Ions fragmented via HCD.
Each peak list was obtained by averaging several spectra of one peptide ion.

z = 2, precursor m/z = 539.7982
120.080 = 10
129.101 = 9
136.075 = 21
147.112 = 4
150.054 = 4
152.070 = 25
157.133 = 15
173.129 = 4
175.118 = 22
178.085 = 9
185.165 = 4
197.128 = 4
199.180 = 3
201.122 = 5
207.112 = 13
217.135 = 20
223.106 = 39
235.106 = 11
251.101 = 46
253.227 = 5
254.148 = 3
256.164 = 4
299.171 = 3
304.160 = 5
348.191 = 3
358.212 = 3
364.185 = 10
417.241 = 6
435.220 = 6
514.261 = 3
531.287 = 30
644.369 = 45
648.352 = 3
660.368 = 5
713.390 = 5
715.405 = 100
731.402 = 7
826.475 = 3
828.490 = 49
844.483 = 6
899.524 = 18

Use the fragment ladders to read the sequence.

At charge 2+, a precursor m/z of 539.7982 gives a neutral mass of 1077.582 Da.

Reading from the C-terminal end, the y series starts at water plus a proton (19.018):
y1 175.118: +156.100 = R
y2 304.160: +129.042 = E
y3 417.241: +113.081 = L/I
y4 531.287: +114.046 = N
y5 644.369: +113.082 = L/I
y6 715.405: +71.036 = A
y7 828.490: +113.085 = L/I
y8 899.524: +71.034 = A
Between the last y ion and the whole peptide (MH+): 179.07 = Y(+15.99)

b ions in order from the N-terminus, measured from a proton (1.007):
b2 251.101: +250.094 = perhaps C + F, or S + Y (order unknown)
b3 364.185: +113.084 = L/I
b4 435.220: +71.035 = A

The match is Y[Oxidation]AIALNLER (calculated mass 1077.582 Da). The steps do not tell L from I, so the letters chosen there are not shown by the ladders.

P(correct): 99%
Fragment matches:
- y(6), 715.405
- y(7), 828.490
- b(2), 251.101
- y(5), 644.369
- a(2), 223.106
- y(4), 531.287
- a(1), 152.070
- y(1), 175.118
- imm(Y), 136.075
- y(8), 899.524
- b(3), 364.185
- b(4), 435.220
- y(3), 417.241
- y(2), 304.160
- int. AIA, 256.164
- int. ALN, 299.171
- y(4)-NH3, 514.261